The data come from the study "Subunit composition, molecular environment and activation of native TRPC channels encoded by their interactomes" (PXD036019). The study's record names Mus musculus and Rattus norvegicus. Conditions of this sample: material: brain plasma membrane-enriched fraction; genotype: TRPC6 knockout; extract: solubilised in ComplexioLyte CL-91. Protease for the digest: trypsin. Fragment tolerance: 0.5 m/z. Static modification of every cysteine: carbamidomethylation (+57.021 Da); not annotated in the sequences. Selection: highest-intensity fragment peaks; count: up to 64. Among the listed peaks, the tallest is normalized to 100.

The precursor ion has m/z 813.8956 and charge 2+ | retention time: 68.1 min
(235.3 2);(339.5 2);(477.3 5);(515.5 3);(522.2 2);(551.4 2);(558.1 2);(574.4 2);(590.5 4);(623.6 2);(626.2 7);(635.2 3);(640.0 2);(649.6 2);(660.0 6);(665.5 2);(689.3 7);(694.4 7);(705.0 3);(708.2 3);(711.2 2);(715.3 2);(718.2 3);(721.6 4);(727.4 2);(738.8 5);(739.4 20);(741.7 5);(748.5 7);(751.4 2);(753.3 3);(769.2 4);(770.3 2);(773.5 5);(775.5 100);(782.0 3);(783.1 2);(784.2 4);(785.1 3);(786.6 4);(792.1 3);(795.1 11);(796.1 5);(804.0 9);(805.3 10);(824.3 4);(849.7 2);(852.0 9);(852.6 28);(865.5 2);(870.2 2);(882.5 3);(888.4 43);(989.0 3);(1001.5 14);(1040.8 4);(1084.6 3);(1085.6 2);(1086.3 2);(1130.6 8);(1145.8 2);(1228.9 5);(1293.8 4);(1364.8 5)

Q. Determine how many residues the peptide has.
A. It contains 13 residues.

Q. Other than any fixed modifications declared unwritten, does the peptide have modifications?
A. No, nothing to report.

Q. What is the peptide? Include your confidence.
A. YVAYEILPCEVDR - very high, 99%

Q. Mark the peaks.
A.
- y_6, 775.5
- y_7, 888.4
- y_8, 1001.5
- y_9, 1130.6
- y_11, 1364.8
- b_5, 626.2
- b_6, 739.4
- b_7, 852.6